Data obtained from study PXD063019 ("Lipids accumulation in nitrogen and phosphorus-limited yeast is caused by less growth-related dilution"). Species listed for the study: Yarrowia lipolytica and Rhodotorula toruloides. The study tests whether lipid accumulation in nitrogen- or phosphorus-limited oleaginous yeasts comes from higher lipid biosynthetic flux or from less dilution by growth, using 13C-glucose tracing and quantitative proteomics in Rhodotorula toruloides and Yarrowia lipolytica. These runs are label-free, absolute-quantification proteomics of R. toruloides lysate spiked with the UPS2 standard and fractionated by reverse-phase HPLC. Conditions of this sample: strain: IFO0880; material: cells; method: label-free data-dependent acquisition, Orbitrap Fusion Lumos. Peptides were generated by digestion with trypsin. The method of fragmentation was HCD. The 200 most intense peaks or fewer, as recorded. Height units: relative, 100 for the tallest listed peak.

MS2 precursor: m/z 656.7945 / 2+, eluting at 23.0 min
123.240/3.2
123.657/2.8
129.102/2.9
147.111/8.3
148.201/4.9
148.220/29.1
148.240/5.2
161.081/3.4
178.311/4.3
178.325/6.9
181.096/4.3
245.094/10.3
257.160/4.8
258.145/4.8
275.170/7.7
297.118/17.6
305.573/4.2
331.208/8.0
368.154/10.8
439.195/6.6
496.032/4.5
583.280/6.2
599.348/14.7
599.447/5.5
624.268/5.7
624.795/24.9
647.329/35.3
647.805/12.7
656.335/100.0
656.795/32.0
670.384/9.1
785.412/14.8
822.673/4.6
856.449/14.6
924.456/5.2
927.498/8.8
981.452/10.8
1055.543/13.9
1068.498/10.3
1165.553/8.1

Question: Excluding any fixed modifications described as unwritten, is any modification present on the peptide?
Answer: Yes, report oxidation on M1.

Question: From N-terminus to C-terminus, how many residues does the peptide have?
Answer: Residue count: 12.

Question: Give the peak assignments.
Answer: {"129.10": "y1-H2O", "147.11": "y1", "181.10": "b2-CH4SO", "245.09": "b2", "257.16": "y2-H2O", "258.15": "y2-NH3", "275.17": "y2", "583.28": "y11^2", "624.80": "precursor-CH4SO^2", "656.80": "precursor^2", "924.46": "y8", "981.45": "y9", "1068.50": "y10", "1165.55": "y11"}

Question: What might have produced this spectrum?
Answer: M[+15.9949]PSGSDSNFVQK
Match probability: 99%

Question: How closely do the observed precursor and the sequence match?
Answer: Calculated m/z 656.7955 implies an error of -1.6 ppm.

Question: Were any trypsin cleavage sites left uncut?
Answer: None.

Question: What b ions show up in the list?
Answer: b2.